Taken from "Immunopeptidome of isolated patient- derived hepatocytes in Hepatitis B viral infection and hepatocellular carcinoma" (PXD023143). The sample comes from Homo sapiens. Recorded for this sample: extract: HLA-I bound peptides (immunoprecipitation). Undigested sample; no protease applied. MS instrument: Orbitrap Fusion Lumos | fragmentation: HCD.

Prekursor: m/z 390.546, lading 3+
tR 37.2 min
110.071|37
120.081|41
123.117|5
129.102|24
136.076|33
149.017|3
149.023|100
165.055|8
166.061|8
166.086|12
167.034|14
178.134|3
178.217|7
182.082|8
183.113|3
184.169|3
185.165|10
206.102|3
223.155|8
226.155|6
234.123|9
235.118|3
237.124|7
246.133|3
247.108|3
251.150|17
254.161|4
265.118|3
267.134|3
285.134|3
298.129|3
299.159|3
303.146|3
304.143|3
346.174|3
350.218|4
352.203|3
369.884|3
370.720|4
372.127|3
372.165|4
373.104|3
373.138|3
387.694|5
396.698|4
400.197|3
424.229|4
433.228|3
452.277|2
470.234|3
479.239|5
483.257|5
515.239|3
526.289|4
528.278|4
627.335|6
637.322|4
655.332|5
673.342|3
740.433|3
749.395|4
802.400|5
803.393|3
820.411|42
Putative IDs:
1. VLHPRHYTF [0.99]
Formula: C56H80N16O12
Cleavages seen: 5 of 8
Species: Homo sapiens
Neutral mass: 1168.616 Da
Assignments:
110.071|37 [immonium H]
120.081|41 [immonium F]
123.117|5 [n/a]
129.102|24 [n/a]
136.076|33 [immonium Y]
149.017|3 [n/a]
149.023|100 [n/a]
165.055|8 [n/a]
166.061|8 [n/a]
166.086|12 [y_1]
167.034|14 [n/a]
178.134|3 [n/a]
178.217|7 [n/a]
182.082|8 [n/a]
183.113|3 [n/a]
184.169|3 [n/a]
185.165|10 [a_2]
206.102|3 [n/a]
223.155|8 [n/a]
226.155|6 [n/a]
234.123|9 [n/a]
235.118|3 [n/a]
237.124|7 [n/a]
246.133|3 [n/a]
247.108|3 [n/a]
251.150|17 [n/a]
254.161|4 [n/a]
265.118|3 [n/a]
267.134|3 [y_2]
285.134|3 [n/a]
298.129|3 [n/a]
299.159|3 [n/a]
303.146|3 [n/a]
304.143|3 [n/a]
346.174|3 [n/a]
350.218|4 [b_3]
352.203|3 [n/a]
369.884|3 [n/a]
370.720|4 [b_6++]
372.127|3 [n/a]
372.165|4 [n/a]
373.104|3 [n/a]
373.138|3 [n/a]
387.694|5 [n/a]
396.698|4 [n/a]
400.197|3 [n/a]
424.229|4 [n/a]
433.228|3 [n/a]
452.277|2 [n/a]
470.234|3 [y_7-H2O++]
479.239|5 [y_7++]
483.257|5 [n/a]
515.239|3 [n/a]
526.289|4 [n/a]
528.278|4 [int(HPRH)]
627.335|6 [n/a]
637.322|4 [n/a]
655.332|5 [int(PRHYT)]
673.342|3 [n/a]
740.433|3 [b_6]
749.395|4 [n/a]
802.400|5 [y_6-H2O]
803.393|3 [n/a]
820.411|42 [y_6]